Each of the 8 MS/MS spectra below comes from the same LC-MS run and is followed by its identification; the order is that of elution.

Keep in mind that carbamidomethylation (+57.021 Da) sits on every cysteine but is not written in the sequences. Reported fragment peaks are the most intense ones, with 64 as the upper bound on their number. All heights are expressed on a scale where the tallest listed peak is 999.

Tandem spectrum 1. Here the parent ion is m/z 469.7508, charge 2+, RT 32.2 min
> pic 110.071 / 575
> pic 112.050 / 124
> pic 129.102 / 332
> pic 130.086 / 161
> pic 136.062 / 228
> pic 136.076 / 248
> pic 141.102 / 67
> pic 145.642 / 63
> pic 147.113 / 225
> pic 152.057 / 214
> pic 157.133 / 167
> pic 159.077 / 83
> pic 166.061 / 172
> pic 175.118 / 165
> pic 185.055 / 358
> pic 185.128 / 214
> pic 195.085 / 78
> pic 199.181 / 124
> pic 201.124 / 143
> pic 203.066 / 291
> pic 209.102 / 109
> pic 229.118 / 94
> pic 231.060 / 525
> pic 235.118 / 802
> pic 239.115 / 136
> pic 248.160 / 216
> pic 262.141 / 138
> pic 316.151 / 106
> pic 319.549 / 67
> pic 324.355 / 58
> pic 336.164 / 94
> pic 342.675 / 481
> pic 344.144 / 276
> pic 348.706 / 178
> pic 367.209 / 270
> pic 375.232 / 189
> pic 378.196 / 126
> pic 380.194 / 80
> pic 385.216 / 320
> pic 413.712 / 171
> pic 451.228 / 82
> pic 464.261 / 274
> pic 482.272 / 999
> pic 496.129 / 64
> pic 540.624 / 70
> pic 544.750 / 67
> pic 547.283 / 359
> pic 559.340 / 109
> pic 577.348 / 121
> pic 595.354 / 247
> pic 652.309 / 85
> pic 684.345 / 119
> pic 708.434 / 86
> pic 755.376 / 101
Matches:
  DDLLPHTK [0.99]
Peak labels:
mz,ion
482.272,y(4)
235.118,int PH
110.071,Imm-H
231.060,b(2)
129.102,y(1)-18
385.216,y(3)
203.066,a(2)
344.144,b(3)
464.261,y(4)-18
367.209,y(3)-18
595.354,y(5)
147.113,y(1)
248.160,y(2)
130.086,y(1)-17
201.124,int DL-28
239.115,int HT
577.348,y(5)-18
316.151,a(3)
229.118,int DL
336.164,int PHT
708.434,y(6)

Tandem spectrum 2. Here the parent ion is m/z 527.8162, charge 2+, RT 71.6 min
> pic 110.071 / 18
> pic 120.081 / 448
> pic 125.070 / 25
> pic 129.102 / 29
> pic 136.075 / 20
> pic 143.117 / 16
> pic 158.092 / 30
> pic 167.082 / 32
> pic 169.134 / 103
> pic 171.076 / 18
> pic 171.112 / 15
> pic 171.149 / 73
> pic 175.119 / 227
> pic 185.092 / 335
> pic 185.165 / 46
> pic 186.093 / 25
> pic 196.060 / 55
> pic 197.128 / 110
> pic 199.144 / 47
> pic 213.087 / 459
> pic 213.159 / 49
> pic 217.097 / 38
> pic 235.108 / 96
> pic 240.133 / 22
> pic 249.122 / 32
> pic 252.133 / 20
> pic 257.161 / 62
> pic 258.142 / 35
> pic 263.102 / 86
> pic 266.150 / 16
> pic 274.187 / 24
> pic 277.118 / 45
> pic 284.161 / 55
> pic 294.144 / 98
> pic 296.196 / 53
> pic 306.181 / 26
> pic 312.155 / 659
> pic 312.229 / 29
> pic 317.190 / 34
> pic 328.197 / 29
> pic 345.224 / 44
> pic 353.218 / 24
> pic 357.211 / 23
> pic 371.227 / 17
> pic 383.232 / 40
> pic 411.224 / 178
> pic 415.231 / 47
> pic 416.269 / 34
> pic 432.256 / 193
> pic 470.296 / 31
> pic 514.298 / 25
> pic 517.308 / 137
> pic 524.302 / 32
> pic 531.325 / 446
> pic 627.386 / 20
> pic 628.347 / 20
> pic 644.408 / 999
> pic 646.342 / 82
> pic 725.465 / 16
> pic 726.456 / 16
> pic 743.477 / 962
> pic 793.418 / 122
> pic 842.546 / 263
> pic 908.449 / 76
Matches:
  DPVVIVSAVR [0.99]
Peak labels:
mz,ion
644.408,y(6)
743.477,y(7)
312.155,b(3)
213.087,b(2)
531.325,y(5)
185.092,a(2)
842.546,y(8)
175.119,y(1)
432.256,y(4)
411.224,b(4)
197.128,int PV
169.134,int PV-28
294.144,b(3)-18
171.149,int VV-28
257.161,y(2)-17
284.161,a(3)
296.196,int PVV
213.159,int VI
415.231,y(4)-17
199.144,int VV
185.165,int VI-28
345.224,y(3)
258.142,int VSA
524.302,b(5)
158.092,y(1)-17
328.197,y(3)-17
312.229,int VVI
186.093,a(2) 13C
514.298,y(5)-17
274.187,y(2)
357.211,int VSAV
240.133,int VSA-18
627.386,y(6)-17
371.227,int IVSA
143.117,int AV-28
725.465,y(7)-18
726.456,y(7)-17
171.112,int AV

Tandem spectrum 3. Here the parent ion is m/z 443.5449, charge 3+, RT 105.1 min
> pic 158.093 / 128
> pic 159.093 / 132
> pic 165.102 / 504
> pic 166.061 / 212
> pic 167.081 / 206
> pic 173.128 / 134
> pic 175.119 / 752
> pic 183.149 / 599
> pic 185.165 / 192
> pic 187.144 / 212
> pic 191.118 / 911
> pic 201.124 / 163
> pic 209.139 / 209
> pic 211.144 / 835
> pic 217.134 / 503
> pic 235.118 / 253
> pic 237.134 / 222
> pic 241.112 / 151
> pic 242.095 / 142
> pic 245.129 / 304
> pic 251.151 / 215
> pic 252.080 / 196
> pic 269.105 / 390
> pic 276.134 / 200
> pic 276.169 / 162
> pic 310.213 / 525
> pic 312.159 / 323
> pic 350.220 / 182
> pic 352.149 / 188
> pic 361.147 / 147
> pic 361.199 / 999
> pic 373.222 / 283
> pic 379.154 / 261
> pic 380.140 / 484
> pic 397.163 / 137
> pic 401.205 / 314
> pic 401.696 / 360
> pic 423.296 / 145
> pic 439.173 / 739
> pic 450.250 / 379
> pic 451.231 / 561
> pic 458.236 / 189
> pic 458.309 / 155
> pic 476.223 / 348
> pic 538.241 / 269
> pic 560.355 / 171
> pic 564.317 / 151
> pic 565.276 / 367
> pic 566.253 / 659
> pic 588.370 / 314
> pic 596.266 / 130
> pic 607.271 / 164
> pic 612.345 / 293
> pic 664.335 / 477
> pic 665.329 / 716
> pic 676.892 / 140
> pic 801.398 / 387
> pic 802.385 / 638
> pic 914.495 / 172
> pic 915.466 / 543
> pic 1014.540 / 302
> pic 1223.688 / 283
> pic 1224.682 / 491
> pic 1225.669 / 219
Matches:
  DWHVIAMDWR [0.99]
Peak labels:
mz,ion
361.199,y(2)
175.119,y(1)
439.173,b(3)
476.223,y(3)
538.241,b(4)
607.271,y(4)
159.093,Imm-W
158.093,y(1)-17
Probable second peptide in the scan: AFQMHPFKPLVLHVDFQR, 5+, precursor 442.84. Ions: y(3) 450.250, y(4) 565.276, y(6) 801.398, y(10) 1223.688

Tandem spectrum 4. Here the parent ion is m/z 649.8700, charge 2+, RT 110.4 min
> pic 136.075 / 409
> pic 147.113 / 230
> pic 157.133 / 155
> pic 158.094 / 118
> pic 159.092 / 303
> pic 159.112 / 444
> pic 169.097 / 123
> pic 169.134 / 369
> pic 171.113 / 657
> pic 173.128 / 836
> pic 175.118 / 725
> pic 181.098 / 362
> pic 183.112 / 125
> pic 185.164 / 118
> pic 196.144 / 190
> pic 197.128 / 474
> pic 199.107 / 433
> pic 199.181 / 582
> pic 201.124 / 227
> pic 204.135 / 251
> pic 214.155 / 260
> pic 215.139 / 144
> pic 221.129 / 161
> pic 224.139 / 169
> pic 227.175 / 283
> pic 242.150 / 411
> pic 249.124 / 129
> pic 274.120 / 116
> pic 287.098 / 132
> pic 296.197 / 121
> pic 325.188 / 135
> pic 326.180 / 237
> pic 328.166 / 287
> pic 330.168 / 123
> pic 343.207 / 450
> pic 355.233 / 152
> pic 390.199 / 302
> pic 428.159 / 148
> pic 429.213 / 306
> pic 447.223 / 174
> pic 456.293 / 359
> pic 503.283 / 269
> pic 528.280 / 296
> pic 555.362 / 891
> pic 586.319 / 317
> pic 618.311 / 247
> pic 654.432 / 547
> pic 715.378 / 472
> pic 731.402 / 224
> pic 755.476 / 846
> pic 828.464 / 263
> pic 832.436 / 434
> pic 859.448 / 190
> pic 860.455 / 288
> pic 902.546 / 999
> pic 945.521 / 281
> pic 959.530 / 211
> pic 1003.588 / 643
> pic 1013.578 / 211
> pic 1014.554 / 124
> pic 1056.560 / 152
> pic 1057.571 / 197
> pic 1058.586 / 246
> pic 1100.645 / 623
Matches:
  QLVVLIDDLDR [0.90]
Peak labels:
mz,ion
175.118,y(1)
242.150,b(2)
214.155,a(2)
1057.571,y(9)
859.448,y(7)
224.139,b(2)-18
158.094,y(1)-17

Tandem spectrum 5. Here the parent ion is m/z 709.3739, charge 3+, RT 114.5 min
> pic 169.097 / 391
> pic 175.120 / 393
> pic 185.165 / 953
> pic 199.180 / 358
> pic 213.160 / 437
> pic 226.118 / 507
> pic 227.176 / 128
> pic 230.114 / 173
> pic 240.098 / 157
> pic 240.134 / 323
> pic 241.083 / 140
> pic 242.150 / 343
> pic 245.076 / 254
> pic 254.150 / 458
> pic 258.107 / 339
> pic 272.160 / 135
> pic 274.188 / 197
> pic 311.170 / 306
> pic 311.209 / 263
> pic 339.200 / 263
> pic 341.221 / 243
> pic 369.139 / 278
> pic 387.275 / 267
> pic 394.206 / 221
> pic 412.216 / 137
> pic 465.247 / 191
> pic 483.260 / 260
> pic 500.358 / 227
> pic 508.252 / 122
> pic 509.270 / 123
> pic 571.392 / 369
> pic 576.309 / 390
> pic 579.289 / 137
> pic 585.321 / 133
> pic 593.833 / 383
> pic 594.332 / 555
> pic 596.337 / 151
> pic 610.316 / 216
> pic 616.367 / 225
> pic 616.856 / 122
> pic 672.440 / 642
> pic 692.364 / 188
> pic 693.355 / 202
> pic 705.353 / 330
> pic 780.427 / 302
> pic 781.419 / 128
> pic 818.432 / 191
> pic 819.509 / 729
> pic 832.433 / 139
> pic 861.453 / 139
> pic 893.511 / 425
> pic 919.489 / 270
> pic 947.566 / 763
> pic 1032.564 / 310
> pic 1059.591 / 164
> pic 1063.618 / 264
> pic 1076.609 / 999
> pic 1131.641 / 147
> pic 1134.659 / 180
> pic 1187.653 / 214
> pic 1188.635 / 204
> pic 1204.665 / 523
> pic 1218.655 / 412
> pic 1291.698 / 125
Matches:
  ASLIGDDVHSVLTLEGSVASR [0.90]
Peak labels:
mz,ion
254.150,b(3)-18
1218.655,y(12)
175.120,y(1)
576.309,y(6)
705.353,y(7)
1032.564,y(10)
919.489,y(9)
818.432,y(8)
1131.641,y(11)
272.160,b(3)
Probable second peptide in the scan: VLQEQFTALLVR, 2+, precursor 708.91. Ions: b(2) 213.160, y(2) 274.188, y(4) 500.358, y(5) 571.392, y(6) 672.440, y(7) 819.509, y(8) 947.566, y(9) 1076.609, y(10) 1204.665

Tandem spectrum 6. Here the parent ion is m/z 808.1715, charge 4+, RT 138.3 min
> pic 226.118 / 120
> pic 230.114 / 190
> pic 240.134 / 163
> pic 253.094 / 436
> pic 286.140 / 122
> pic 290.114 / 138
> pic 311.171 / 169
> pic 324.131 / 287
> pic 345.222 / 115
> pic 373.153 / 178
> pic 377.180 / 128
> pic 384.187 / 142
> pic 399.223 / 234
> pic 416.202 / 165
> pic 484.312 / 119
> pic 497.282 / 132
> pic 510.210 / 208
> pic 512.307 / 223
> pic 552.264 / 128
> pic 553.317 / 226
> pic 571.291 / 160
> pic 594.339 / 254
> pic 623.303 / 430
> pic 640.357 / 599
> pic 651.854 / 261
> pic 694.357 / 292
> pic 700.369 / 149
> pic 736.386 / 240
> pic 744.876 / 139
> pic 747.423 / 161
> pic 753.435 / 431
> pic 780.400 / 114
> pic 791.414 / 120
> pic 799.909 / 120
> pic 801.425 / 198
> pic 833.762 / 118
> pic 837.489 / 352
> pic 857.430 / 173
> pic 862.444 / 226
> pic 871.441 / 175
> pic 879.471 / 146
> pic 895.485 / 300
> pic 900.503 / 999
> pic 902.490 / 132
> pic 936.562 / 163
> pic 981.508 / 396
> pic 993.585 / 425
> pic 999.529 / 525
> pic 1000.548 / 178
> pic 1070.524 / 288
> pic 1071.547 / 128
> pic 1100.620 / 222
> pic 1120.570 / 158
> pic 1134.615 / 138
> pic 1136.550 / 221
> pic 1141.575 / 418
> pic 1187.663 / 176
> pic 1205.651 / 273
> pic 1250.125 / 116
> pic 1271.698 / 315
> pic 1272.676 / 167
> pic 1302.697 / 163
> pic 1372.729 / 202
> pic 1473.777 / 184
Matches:
  LGVELPSAGAPAAAYVM(ox)AATTGNTVFLSGHIAR [0.90]
Peak labels:
mz,ion
900.503,y(8)
640.357,y(6)
753.435,y(7)
895.485,b(10)
1205.651,b(14)
399.223,b(4)
553.317,y(5)
512.307,b(5)
1100.620,y(10)
1372.729,y(13)
1473.777,y(14)
311.171,int APAA
240.134,int APA
384.187,int PSAGA
290.114,int M(ox)AA
1134.615,b(13)
377.180,int AAAY
286.140,int GVE
226.118,int GAP
484.312,a(5)

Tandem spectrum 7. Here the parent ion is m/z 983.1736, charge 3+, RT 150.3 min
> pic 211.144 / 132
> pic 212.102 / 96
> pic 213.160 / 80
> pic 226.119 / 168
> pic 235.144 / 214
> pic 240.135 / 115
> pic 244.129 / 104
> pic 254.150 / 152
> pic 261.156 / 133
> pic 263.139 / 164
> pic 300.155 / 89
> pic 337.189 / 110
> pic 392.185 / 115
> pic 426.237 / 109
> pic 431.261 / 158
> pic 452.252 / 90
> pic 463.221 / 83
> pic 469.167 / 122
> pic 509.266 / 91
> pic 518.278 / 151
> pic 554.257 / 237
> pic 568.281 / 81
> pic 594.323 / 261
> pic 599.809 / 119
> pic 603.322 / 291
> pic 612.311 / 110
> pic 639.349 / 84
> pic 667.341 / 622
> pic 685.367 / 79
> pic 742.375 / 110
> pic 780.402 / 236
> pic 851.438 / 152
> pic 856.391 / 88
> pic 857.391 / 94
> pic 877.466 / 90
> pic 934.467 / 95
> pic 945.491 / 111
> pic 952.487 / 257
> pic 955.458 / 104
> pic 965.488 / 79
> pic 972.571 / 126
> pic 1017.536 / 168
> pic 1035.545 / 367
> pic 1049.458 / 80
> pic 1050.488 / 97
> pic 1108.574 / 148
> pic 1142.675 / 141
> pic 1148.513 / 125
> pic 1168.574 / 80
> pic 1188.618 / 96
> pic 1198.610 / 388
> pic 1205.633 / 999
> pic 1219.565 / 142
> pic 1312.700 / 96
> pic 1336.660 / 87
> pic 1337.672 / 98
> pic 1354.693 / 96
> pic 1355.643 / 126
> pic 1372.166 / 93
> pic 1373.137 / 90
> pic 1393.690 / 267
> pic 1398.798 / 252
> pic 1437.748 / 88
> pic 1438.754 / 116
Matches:
  VDTTHIPLSAYLGSVGMPGVTAWYGLNK [0.99]
Peak labels:
mz,ion
1205.633,y(11)
667.341,b(6)
1198.610,b(11)
1035.545,b(10)
603.322,y(11)(2+)
1393.690,y(13)
594.323,y(5)
952.487,y(8)
554.257,b(5)
780.402,y(6)
1017.536,b(10)-18
431.261,y(4)
254.150,int PGV
851.438,y(7)
518.278,b(10)(2+)
1108.574,y(10)
261.156,y(2)
211.144,int IP
599.809,b(11)(2+)
1438.754,b(14)-18 13C
612.311,int PGVTAW
426.237,int PGVTA
244.129,y(2)-17
1337.672,y(12) 13C
509.266,b(10)-18(2+)
1437.748,b(14)-18
1336.660,y(12)
639.349,a(6)

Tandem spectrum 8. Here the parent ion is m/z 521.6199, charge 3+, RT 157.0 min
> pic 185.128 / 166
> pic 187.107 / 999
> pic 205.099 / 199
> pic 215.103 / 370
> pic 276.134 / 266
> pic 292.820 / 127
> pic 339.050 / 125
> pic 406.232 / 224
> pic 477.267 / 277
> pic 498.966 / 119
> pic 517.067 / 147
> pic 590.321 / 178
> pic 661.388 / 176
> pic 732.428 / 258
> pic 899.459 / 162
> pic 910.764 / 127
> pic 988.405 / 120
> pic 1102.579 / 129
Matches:
  DVVFGALEAALASATK [0.90]
Peak labels:
mz,ion
187.107,a(2)
215.103,b(2)
477.267,y(5)
276.134,int FGA
732.428,y(8)
406.232,y(4)
205.099,int FG
661.388,y(7)
185.128,int AL

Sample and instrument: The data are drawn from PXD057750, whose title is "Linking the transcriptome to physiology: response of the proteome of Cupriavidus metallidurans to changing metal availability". This sample is of Cupriavidus metallidurans CH34 origin. The sample: medium: Tris-buffered mineral salt medium with sodium gluconate. The proteins were cleaved with trypsin. Which instrument and fragmentation? Orbitrap Exploris 480 and HCD.